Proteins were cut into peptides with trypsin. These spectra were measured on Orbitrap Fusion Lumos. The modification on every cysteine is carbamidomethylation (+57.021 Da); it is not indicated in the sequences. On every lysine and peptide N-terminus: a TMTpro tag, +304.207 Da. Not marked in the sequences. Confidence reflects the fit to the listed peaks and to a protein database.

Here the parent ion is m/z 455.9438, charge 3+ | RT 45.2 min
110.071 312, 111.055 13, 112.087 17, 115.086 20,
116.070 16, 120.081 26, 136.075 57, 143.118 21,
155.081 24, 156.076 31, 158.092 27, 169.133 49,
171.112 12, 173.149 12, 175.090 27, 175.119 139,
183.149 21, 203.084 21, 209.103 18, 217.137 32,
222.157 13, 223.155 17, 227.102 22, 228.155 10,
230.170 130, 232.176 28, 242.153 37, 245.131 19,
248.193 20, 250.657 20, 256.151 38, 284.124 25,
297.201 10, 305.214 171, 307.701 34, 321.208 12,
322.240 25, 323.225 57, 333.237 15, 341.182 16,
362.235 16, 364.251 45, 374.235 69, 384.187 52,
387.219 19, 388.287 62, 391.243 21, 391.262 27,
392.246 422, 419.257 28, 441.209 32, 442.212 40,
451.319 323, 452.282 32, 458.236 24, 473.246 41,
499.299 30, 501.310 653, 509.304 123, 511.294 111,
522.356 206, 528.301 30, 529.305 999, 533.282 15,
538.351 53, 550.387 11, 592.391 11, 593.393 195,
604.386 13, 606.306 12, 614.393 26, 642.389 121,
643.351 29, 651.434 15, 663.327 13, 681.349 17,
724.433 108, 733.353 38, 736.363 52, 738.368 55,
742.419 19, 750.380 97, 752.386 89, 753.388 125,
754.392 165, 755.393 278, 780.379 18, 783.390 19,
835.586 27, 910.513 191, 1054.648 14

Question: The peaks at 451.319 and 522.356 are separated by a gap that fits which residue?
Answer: The distance between the peaks is 71.037, which fits the residue mass of alanine (A), 71.037.

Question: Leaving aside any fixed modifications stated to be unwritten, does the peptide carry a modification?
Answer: No reportable modification.

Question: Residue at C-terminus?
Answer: Lysine [K].

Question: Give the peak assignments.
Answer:
ion	m/z
b2	529.31
a2	501.31
b1	392.25
y1	451.32
imm. H	110.07
y2	522.36
y3	593.39
intact tag	305.21
b3	642.39
b2-H2O	511.29
y4	724.43
a1	364.25
b2-H2O^2	256.15
IM-CO internal	217.14
MA-CO internal	175.09
a3	614.39
MA internal	203.08
b4^2	387.22
IM internal	245.13
y3^2	297.20

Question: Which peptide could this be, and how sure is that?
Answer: SHIMAAK
Confidence: almost certain

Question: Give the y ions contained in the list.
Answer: y1, y2, y3 and y4.

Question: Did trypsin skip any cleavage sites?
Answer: No missed sites.

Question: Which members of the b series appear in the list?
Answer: b1, b2, b3 and b4.